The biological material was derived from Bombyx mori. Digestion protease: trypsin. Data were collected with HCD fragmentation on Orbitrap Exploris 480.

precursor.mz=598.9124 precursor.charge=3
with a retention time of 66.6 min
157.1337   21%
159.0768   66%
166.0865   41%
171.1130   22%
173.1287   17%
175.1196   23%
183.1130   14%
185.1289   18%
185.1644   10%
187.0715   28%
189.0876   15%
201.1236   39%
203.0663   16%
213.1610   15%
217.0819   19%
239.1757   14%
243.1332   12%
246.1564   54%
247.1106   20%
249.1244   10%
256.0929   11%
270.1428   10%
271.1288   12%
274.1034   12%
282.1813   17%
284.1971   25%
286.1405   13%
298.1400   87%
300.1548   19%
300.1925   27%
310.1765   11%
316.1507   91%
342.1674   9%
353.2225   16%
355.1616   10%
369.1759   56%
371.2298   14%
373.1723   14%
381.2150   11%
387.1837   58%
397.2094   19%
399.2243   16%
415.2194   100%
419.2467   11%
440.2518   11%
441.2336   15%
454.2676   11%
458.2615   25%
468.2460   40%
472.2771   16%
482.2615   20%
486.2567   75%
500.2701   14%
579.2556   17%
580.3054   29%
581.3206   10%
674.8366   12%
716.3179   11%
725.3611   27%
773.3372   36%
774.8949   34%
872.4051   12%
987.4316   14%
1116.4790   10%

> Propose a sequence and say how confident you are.
DASEEFEDVGHSMDAR
Estimated confidence: 0.99

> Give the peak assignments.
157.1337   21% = ?
159.0768   66% = a2
166.0865   41% = ?
171.1130   22% = ?
173.1287   17% = ?
175.1196   23% = y1
183.1130   14% = ?
185.1289   18% = ?
185.1644   10% = ?
187.0715   28% = b2
189.0876   15% = ?
201.1236   39% = ?
203.0663   16% = ?
213.1610   15% = ?
217.0819   19% = ?
239.1757   14% = ?
243.1332   12% = ?
246.1564   54% = y2
247.1106   20% = ?
249.1244   10% = ?
256.0929   11% = b3-H2O
270.1428   10% = ?
271.1288   12% = ?
274.1034   12% = b3
282.1813   17% = ?
284.1971   25% = ?
286.1405   13% = ?
298.1400   87% = ?
300.1548   19% = ?
300.1925   27% = ?
310.1765   11% = ?
316.1507   91% = ?
342.1674   9% = ?
353.2225   16% = ?
355.1616   10% = ?
369.1759   56% = ?
371.2298   14% = ?
373.1723   14% = ?
381.2150   11% = ?
387.1837   58% = ?
397.2094   19% = ?
399.2243   16% = ?
415.2194   100% = ?
419.2467   11% = ?
440.2518   11% = ?
441.2336   15% = ?
454.2676   11% = ?
458.2615   25% = ?
468.2460   40% = ?
472.2771   16% = ?
482.2615   20% = ?
486.2567   75% = ?
500.2701   14% = ?
579.2556   17% = y5
580.3054   29% = ?
581.3206   10% = ?
674.8366   12% = ?
716.3179   11% = y6
725.3611   27% = ?
773.3372   36% = y7
774.8949   34% = ?
872.4051   12% = y8
987.4316   14% = y9
1116.4790   10% = y10

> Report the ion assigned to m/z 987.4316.
At m/z 987.4316: y9, corresponding to the last 9 residues (DVGHSMDAR), charge 1+.